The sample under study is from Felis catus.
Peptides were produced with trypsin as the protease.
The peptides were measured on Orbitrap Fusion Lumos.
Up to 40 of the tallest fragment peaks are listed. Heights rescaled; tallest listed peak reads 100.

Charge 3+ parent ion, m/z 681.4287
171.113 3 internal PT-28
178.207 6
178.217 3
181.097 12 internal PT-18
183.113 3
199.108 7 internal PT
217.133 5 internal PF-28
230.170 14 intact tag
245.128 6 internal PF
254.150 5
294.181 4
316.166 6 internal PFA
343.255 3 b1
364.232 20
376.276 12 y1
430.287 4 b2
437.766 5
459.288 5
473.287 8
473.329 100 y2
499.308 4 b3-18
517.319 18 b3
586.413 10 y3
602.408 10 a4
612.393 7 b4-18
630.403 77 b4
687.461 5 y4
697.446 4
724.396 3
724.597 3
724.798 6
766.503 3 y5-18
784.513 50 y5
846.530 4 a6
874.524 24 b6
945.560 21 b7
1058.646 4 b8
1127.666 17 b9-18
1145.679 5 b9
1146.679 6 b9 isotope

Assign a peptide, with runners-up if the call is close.
#1 [+229.1629]-LSSLPFALSIPTLPK[+229.1629]: 99%